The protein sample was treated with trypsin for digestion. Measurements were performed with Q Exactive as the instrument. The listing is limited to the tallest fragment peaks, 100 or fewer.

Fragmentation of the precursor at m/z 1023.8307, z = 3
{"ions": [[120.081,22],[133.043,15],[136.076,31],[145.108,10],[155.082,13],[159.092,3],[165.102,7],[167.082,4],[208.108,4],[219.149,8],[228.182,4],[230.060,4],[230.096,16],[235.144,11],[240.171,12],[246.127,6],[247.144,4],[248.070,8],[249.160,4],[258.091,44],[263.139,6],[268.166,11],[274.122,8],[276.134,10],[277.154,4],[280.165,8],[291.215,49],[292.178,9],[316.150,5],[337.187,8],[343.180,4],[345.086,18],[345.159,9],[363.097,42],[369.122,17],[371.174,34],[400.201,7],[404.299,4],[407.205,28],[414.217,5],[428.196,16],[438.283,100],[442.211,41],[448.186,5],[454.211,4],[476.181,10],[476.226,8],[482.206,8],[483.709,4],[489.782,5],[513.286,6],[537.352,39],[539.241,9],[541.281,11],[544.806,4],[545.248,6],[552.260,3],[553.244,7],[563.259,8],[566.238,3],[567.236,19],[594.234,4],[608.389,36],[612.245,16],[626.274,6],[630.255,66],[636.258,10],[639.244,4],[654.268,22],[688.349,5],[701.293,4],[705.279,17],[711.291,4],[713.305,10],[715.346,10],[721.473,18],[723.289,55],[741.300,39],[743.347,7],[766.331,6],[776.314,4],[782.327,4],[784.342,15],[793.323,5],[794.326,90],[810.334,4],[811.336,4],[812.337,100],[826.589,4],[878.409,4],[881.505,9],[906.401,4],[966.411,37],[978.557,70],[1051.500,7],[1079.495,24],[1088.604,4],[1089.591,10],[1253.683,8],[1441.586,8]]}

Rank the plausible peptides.
[+144.1021]-FDC[+57.0215]SSAPGIC[+57.0215]SDLYVFQPC[+57.0215]LAVFK[+144.1021]
Match confidence: confident, 99%

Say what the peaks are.
120.081 imm F | 133.043 imm C(cam) | 136.076 imm Y | 145.108 intact tag | 155.082 internal-PG | 219.149 internal-VF-CO | 230.060 internal-C[+57.0215]S-H2O | 230.096 internal-PC[+57.0215]-CO | 235.144 internal-YV-CO | 246.127 internal-IC[+57.0215]-CO | 247.144 internal-VF | 248.070 internal-C[+57.0215]S | 249.160 internal-LY-CO | 258.091 internal-PC[+57.0215] | 263.139 internal-YV | 268.166 internal-PGI | 274.122 internal-IC[+57.0215] | 276.134 internal-FQ | 277.154 internal-LY | 291.215 y1 | 292.178 b1 | 316.150 internal-SDL | 345.086 internal-DC[+57.0215]S-H2O | 345.159 internal-C[+57.0215]LA | 363.097 internal-DC[+57.0215]S | 371.174 internal-PC[+57.0215]L | 407.205 b2 | 428.196 internal-PGIC[+57.0215] | 438.283 y2 | 442.211 internal-PC[+57.0215]LA | 476.181 internal-IC[+57.0215]SD | 489.782 y7++ | 537.352 y3 | 539.241 a3 | 541.281 internal-PC[+57.0215]LAV | 567.236 b3 | 608.389 y4 | 626.274 a4 | 630.255 internal-PGIC[+57.0215]SD | 636.258 b4-H2O | 654.268 b4 | 688.349 internal-PC[+57.0215]LAVF | 713.305 a5 | 721.473 y5 | 723.289 b5-H2O | 741.300 b5 | 784.342 a6 | 794.326 b6-H2O | 812.337 b6 | 881.505 y6 | 966.411 b8 | 978.557 y7 | 1051.500 a9 | 1079.495 b9 | 1089.591 y8-NH3 | 1253.683 y9 | 1441.586 b12